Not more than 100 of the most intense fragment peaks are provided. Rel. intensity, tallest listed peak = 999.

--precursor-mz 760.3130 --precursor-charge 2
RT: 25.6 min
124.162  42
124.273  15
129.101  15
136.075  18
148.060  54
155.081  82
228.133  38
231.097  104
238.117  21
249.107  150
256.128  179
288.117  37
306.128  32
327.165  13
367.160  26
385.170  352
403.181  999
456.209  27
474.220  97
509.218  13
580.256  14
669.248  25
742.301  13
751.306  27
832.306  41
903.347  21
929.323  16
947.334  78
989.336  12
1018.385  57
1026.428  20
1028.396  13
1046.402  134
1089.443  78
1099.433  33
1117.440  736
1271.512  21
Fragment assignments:
ion	m/z
y1 +E	148.06
y2 +T	249.11
y3 +G	306.13
y5 +AP	474.22
b6	669.25
b7 +Y	832.31
b8 +D	947.33
b9 +V	1046.40
b10 +A	1117.44
b12 +PG	1271.51
y2-H2O	231.10
y3-H2O	288.12
y4-H2O	385.17
y5-H2O	456.21
b8-H2O	929.32
b9-H2O	1028.40
b10-H2O	1099.43
a10	1089.44
prec-H2O(2+)	751.31
PG internal	155.08
PGT-H2O internal	238.12
PGT internal	256.13
APGT internal	327.17
Imm-Y	136.08
First choice: NKGCYCYDVAPGTE [80%]; alternatively NKGYCCYDVAPGTE [20%]
Two adjacent residues could be the other way round.
Measured neutral mass: 1518.611 Da

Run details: Conditions of this sample: organism: Tityus metuendus; material: crude soluble venom; extract: multi-enzymatic limited digestion (trypsin, Glu-C, chymotrypsin); method: nanoLC-MS/MS, Q Exactive Plus, positive mode, DDA Top12. The peptide ions were fragmented by HCD.